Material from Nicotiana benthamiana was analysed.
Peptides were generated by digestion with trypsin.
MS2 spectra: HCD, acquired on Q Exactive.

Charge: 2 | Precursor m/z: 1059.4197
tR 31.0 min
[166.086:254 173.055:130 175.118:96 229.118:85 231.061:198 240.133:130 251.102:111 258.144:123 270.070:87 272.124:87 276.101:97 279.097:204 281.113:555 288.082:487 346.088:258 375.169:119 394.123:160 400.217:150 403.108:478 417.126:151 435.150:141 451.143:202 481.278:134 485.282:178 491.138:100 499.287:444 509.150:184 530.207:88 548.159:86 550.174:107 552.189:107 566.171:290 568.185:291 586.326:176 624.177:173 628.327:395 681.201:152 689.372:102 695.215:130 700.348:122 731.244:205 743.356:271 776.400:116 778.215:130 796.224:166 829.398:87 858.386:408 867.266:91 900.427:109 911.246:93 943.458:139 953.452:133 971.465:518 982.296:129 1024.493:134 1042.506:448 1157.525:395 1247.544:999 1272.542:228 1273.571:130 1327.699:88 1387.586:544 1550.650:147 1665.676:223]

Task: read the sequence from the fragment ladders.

For precursor m/z 1059.4197 and charge 2+: neutral mass 2116.825 Da.

y ladder, starting at 19.018 for water plus a proton, read from the C-terminus:
y1 166.086: +147.068 = F
y2 281.113: +115.027 = D
y ion 568.185: +287.072 = a gap of unknown composition
y ion 731.244: +163.059 = Y
Last y ion to whole peptide (MH+): 1386.59 = a gap of unknown composition

b ladder, starting at 1.007 for a proton, read from the N-terminus:
b ion 272.124: +271.117 = a gap that could be D + R
b ion 400.217: +128.093 = K
b ion 499.287: +99.070 = V
b ion 628.327: +129.040 = E
b ion 743.356: +115.029 = D
b ion 858.386: +115.030 = D
b ion 971.465: +113.079 = L/I
b ion 1042.506: +71.041 = A
b ion 1157.525: +115.019 = D
b ion 1272.542: +115.017 = D
b ion 1387.586: +115.044 = D
b ion 1550.650: +163.064 = Y
b ion 1665.676: +115.026 = D

b 1665.676 plus y 281.113 differs from the neutral mass plus two protons by 172.05 = a gap that could be D + G

These singly charged ions give only part of the sequence: [271.117]KVEDDLADDDYD[172.05]DF. Mass does not tell L from I, so L stands for either.

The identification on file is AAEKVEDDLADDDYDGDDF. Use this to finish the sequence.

AAE accounts for the 271.117 gap (calc. 271.117).
GD accounts for the 172.05 gap (calc. 172.048).
Whole peptide: calculated 2116.823 Da, measured 2116.825.

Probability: 99%
Fragment assignments:
166.086,y(1)
173.055,internal DG
229.118,internal VE
231.061,internal DD
240.133,internal EK-H2O
251.102,internal DY-CO
258.144,internal EK
272.124,b(3)
279.097,internal DY
281.113,y(2)
288.082,internal DGD
346.088,internal DDD
394.123,internal DDY
400.217,b(4)
403.108,internal DGDD
417.126,internal ADDD
435.150,y(4)-H2O
451.143,internal DYDG
481.278,b(5)-H2O
499.287,b(5)
509.150,internal DDDY
550.174,y(5)-H2O
568.185,y(5)
628.327,b(6)
731.244,y(6)
743.356,b(7)
858.386,b(8)
953.452,b(9)-H2O
971.465,b(9)
1024.493,b(10)-H2O
1042.506,b(10)
1157.525,b(11)
1272.542,b(12)
1387.586,b(13)
1550.650,b(14)
1665.676,b(15)